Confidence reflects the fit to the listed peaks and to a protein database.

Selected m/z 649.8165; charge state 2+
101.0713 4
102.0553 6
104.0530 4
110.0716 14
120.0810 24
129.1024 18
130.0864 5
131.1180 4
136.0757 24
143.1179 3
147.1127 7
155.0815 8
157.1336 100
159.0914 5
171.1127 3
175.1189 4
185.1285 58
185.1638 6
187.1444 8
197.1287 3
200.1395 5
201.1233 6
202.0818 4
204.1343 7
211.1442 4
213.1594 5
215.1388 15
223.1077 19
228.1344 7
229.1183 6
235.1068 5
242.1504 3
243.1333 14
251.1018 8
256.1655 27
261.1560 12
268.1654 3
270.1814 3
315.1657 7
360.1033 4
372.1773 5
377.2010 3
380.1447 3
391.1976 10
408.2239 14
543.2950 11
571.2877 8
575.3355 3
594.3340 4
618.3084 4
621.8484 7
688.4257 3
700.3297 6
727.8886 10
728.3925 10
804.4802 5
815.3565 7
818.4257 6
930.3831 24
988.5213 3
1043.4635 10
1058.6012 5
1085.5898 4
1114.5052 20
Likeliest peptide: AIAIDDEYFGGK [secure, 99%]
Chemical formula: C59H87N13O20 | Error: -0.5 ppm | Intensity explained: 61% | Protein's organism: Nematostella vectensis | Precursor neutral mass: 1297.618 Da
Ion assignments: Imm-E = 102.0553, Imm-F = 120.0810, y1-H2O = 129.1024, y1-NH3 = 130.0864, Imm-Y = 136.0757, y1 = 147.1127, a2 = 157.1336, b2 = 185.1285, int ID-CO = 201.1233, y2 = 204.1343, int ID = 229.1183, b3 = 256.1655, y3 = 261.1560, int DDE = 360.1033, y4-NH3 = 391.1976, y4 = 408.2239, y5 = 571.2877, y6 = 700.3297, y7 = 815.3565, y8 = 930.3831, y9 = 1043.4635, y10 = 1114.5052

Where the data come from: Taxon: Nematostella vectensis. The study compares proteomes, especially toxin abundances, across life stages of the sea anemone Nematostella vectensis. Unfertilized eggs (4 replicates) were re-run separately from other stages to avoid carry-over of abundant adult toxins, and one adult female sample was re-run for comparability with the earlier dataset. Digestion: trypsin. Acquisition details: instrument Q Exactive, fragmentation HCD.